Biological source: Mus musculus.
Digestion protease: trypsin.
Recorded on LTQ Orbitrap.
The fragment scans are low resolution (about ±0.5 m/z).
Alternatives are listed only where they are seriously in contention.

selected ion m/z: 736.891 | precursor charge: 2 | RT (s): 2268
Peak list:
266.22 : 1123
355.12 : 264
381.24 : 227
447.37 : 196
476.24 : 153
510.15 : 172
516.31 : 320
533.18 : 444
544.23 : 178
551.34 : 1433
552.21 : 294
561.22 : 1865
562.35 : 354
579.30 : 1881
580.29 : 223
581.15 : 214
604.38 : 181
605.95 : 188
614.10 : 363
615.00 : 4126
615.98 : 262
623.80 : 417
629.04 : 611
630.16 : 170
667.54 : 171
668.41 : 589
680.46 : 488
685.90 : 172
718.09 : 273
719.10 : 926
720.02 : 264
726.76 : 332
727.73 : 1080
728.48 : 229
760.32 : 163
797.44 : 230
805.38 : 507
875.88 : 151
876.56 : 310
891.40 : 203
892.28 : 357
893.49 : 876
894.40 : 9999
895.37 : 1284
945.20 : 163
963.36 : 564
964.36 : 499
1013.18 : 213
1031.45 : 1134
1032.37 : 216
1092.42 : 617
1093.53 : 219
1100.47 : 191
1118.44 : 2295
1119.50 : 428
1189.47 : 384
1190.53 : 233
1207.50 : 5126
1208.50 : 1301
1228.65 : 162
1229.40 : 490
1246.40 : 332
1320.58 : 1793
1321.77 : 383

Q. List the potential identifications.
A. LIQSHPESAEDLK[Label:13C(6)]
Probability: 99%

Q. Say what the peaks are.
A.
* 266.22 = y(2)
* 355.12 = b(3)
* 381.24 = y(3)
* 516.31 = y(9)++
* 551.34 = a(5)
* 561.22 = b(5)-H2O
* 579.30 = b(5)
* 580.29 = b(5) iso1
* 615.00 = y(11)-H2O++
* 623.80 = y(11)++
* 668.41 = y(6)
* 680.46 = y(12)++
* 727.73 = parent-H2O++
* 797.44 = y(7)
* 805.38 = b(7)
* 892.28 = b(8)
* 894.40 = y(8)
* 895.37 = y(8) iso1
* 963.36 = b(9)
* 1031.45 = y(9)
* 1032.37 = y(9) iso1
* 1092.42 = b(10)
* 1093.53 = b(10) iso1
* 1100.47 = y(10)-H2O
* 1118.44 = y(10)
* 1119.50 = y(10) iso1
* 1189.47 = b(11)-H2O
* 1207.50 = b(11)
* 1208.50 = b(11) iso1
* 1246.40 = y(11)
* 1320.58 = b(12)
* 1321.77 = b(12) iso1

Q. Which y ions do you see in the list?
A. y2, y3, y6, y7, y8, y9, y10, y11 and y12.